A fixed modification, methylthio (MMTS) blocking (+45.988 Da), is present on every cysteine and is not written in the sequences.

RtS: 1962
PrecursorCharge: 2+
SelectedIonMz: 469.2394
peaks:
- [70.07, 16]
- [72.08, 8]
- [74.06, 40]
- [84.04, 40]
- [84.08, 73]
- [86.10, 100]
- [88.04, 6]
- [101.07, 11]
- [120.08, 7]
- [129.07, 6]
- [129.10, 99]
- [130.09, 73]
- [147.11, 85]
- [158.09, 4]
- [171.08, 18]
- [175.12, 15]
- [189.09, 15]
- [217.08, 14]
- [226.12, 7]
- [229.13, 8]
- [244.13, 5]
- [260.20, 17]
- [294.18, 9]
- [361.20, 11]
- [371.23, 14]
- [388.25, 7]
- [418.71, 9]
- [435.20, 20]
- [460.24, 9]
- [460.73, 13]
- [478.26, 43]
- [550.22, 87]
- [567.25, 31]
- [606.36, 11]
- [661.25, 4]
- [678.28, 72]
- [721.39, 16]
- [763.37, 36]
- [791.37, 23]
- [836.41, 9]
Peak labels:
- 147.11: y1
- 260.20: y2
- 388.25: y3
- 435.20: b3
- 550.22: b4
- 678.28: b5
- 791.37: b6
- 129.10: y1-H2O
- 130.09: y1-NH3
- 371.23: y3-NH3
- 661.25: b5-NH3
- 763.37: a6
- 460.73: p-NH3^2
- 84.04: immonium Q-NH3
- 84.08: immonium K-NH3
- 86.10: immonium L/I
- 88.04: immonium D
- 101.07: immonium Q
Interpretation: RYDDQLK (99%)
Molecular formula: C40H64N12O14
Bond coverage: 4 of 6
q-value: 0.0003
Source protein: 26S proteasome subunit RPT4 (RPT4, P53549)
Species: Saccharomyces cerevisiae
Measured neutral mass: 936.464 Da

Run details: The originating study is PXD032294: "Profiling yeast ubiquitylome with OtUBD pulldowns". This sample is of Saccharomyces cerevisiae origin. Digested with trypsin. Run on Q Exactive.